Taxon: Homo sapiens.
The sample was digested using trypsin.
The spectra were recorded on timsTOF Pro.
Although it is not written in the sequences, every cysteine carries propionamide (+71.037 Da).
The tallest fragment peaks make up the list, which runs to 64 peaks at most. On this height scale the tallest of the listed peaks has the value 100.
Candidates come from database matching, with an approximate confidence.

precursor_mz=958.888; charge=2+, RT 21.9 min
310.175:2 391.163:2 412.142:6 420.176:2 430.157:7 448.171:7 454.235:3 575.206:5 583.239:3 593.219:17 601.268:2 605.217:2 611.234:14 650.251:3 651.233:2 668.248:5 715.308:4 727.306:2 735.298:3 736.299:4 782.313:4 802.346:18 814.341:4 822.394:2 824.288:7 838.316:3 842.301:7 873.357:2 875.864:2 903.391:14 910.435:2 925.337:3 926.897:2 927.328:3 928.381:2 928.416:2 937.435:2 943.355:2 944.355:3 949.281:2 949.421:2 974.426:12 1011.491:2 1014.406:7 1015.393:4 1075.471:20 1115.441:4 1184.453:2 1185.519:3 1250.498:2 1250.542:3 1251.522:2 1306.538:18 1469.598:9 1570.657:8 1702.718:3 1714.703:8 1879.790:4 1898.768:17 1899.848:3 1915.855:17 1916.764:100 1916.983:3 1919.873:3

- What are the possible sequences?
  SDSGTYGCTATSNM[Oxidation]GSYK (confidence 99%)

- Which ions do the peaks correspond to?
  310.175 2 y2
391.163 2 ?
412.142 6 ?
420.176 2 a5
430.157 7 b5-H2O
448.171 7 b5
454.235 3 y4
575.206 5 ?
583.239 3 a6
593.219 17 b6-H2O
601.268 2 y5
605.217 2 ?
611.234 14 b6
650.251 3 b7-H2O
651.233 2 ?
668.248 5 b7
715.308 4 y6
727.306 2 ?
735.298 3 y13++
736.299 4 ?
782.313 4 ?
802.346 18 y7
814.341 4 y15++
822.394 2 ?
824.288 7 b8-H2O
838.316 3 ?
842.301 7 b8
873.357 2 ?
875.864 2 ?
903.391 14 y8
910.435 2 ?
925.337 3 b9-H2O
926.897 2 ?
927.328 3 ?
928.381 2 ?
928.416 2 ?
937.435 2 ?
943.355 2 b9
944.355 3 ?
949.281 2 ?
949.421 2 ?
974.426 12 y9
1011.491 2 ?
1014.406 7 ?
1015.393 4 ?
1075.471 20 y10
1115.441 4 b11
1184.453 2 b12-H2O
1185.519 3 y11-CH4SO
1250.498 2 ?
1250.542 3 ?
1251.522 2 ?
1306.538 18 y12
1469.598 9 y13
1570.657 8 y14
1702.718 3 ?
1714.703 8 y16
1879.790 4 ?
1898.768 17 ?
1899.848 3 ?
1915.855 17 ?
1916.764 100 parent
1916.983 3 ?
1919.873 3 ?

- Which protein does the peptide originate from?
  Cell adhesion molecule 3 (CADM3, Q8N126), residues 292 to 309.

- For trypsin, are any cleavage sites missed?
  No missed cleavages.

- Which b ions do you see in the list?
  b5, b6, b7, b8, b9 and b11.